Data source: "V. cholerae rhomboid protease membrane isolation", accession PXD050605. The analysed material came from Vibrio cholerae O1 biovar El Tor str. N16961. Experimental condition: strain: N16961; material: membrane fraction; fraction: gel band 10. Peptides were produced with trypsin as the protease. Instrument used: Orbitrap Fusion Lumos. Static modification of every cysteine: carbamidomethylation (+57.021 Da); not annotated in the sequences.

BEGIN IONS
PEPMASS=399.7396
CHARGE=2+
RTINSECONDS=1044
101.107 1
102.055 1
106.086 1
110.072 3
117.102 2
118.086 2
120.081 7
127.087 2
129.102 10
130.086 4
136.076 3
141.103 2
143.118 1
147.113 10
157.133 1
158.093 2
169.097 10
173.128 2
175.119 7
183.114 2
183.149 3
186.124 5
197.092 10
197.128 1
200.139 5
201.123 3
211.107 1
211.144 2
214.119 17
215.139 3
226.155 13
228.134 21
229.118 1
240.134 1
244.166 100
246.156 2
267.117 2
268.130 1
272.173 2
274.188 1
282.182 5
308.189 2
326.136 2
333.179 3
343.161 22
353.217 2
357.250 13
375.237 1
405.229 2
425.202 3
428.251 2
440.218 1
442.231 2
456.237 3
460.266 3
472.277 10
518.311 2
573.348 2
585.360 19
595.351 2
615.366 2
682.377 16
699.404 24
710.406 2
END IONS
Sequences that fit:
1) VNLDIPK: 0.99
PTMs: none; Matched intensity: 76%; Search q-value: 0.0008; Species: Vibrio cholerae; Measured neutral mass: 797.465 Da; Stretches of unproven order: none
Peak assignments:
101.107 imm K
129.102 y(1)-H2O
130.086 y(1)-NH3
147.113 y(1)
183.149 internal IP-CO
186.124 a(2)
197.092 b(2)-NH3
200.139 internal NL-CO
201.123 internal LD-CO
211.144 internal IP
214.119 b(2)
226.155 y(2)-H2O
228.134 internal NL
229.118 internal LD
244.166 y(2)
343.161 internal NLD
357.250 y(3)
425.202 b(4)-NH3
442.231 b(4)
472.277 y(4)
585.360 y(5)
682.377 y(6)-NH3
699.404 y(6)